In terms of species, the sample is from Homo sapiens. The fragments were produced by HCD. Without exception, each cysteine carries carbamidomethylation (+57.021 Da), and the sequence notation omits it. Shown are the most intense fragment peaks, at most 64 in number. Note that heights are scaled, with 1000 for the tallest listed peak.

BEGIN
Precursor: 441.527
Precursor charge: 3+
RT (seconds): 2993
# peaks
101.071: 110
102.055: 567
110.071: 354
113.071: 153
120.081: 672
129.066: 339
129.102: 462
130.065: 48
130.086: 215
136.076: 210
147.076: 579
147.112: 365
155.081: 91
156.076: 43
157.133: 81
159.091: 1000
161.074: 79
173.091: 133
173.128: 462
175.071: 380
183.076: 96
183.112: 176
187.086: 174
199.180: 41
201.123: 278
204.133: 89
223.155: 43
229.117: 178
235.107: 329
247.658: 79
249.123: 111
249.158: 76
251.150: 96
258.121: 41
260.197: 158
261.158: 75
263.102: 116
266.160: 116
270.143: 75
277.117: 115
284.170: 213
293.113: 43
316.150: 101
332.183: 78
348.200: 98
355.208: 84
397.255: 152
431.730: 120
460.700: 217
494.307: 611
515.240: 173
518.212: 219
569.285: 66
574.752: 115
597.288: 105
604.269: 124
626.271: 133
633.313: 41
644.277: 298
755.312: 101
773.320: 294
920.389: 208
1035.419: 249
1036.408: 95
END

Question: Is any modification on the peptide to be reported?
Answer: Nope.

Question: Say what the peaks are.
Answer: 120.081 imm(F) | 147.076 a2 | 102.055 imm(E) | 129.102 y1-H2O | 175.071 b2 | 147.112 y1 | 110.071 imm(H) | 644.277 y5 | 773.320 y6 | 1035.419 y8 | 518.212 y8++ | 460.700 y7++ | 130.086 y1-NH3 | 284.170 y2 | 920.389 y7 | 515.240 y4 | 626.271 y5-H2O | 266.160 y2-H2O | 574.752 y9++ | 755.312 y6-H2O | 316.150 SLD internal | 355.208 y3 | 270.143 b3-H2O | 258.121 y4++

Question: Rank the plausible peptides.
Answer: SSLDFEECAHK (secure)

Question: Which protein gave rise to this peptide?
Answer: Pre-mRNA-splicing factor CWC22 homolog (CWC22, Q9HCG8), residues 465 to 475.